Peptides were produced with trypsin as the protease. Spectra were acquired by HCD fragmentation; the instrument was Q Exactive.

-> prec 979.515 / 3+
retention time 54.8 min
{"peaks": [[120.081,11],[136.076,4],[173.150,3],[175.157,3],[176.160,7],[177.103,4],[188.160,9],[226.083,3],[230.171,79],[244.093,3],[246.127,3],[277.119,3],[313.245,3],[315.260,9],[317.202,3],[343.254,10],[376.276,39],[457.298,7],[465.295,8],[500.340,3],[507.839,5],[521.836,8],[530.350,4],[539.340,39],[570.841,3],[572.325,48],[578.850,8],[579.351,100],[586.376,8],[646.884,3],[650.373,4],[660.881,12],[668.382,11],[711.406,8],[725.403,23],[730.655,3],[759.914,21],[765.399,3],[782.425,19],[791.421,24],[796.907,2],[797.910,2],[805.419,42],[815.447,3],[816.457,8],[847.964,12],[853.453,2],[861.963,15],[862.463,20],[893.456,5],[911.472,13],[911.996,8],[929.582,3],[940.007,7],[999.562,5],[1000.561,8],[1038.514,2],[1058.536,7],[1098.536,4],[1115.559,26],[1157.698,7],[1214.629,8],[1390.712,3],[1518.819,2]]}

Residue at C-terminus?
Lysine, symbol K.

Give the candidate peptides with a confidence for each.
{"(+229.16)-LNDK(+229.16)LDYEC(+57.02)LVGFENEYK(+229.16)": 0.99}

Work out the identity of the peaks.
immonium F 120.081, immonium Y 136.076, internal EN-H2O 226.083, intact tag 230.171, internal EN 244.093, internal FE 277.119, a(1) 315.260, b(1) 343.254, y(1) 376.276, b(2) 457.298, b(4)²⁺ 465.295, b(5)²⁺ 521.836, y(2) 539.340, b(6)-NH3²⁺ 570.841, b(3) 572.325, b(6)²⁺ 579.351, internal DK(+229.16)L 586.376, y(3)-H2O 650.373, b(7)²⁺ 660.881, y(3) 668.382, b(8)²⁺ 725.403, y(4)-NH3 765.399, y(4) 782.425, b(9)-NH3²⁺ 796.907, b(9)²⁺ 805.419, b(10)-NH3²⁺ 853.453, b(10)²⁺ 861.963, b(10)²⁺ 13C 862.463, y(5)-H2O 893.456, y(5) 911.472, b(4) 929.582, b(12)²⁺ 940.007, y(6) 1058.536, y(7)-NH3 1098.536, y(7) 1115.559, b(6) 1157.698, y(8) 1214.629

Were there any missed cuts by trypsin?
Missed after K4; count 1.